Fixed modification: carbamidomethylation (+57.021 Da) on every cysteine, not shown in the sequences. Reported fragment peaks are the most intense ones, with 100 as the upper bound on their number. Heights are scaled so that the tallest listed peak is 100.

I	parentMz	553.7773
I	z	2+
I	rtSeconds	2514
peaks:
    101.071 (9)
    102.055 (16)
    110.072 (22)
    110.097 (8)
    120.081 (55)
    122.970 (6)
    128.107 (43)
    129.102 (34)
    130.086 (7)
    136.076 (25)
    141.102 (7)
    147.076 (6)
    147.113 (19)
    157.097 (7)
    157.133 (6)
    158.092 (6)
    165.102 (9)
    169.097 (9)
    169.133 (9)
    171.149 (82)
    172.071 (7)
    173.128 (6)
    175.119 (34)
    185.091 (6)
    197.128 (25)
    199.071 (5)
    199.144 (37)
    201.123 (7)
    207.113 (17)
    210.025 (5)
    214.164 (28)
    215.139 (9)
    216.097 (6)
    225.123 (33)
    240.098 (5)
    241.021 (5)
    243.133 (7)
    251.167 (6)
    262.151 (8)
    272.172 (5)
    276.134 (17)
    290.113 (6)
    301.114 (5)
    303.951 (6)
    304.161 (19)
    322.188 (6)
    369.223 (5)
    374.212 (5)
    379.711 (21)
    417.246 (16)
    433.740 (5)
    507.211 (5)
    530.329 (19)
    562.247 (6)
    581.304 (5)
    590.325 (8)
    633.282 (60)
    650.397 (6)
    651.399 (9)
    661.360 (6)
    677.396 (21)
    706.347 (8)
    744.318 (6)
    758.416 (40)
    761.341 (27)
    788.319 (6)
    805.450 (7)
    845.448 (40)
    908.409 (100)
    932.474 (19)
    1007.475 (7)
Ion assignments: {"175.119": "y1+ +R", "304.161": "y2+ +E", "562.247": "y4+ +EE", "633.282": "y5+ +A", "761.341": "y6+ +Q", "908.409": "y7+ +F", "1007.475": "y8+ +V", "199.144": "b2+ +VV", "158.092": "y1-NH3+", "744.318": "y6-NH3+", "171.149": "a2+", "101.071": "immonium Q", "102.055": "immonium E", "120.081": "immonium F"}
Peptide call: VVFQAEEER
Est. probability: 99%
Runners-up: none
Formula: C48H75N13O17; Calculated mass: 1105.5404 Da; Explained intensity: 40%; Organism: Mus musculus; Neutral mass: 1105.540 Da

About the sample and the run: The sample derives from Mus musculus. Sample details: strain: mHippoE-2; material: hippocampal cell line lysate; extract: RNA pulldown, streptavidin-agarose, biotin elution. Protease used: trypsin. Tandem mass spectra were obtained on Q Exactive HF.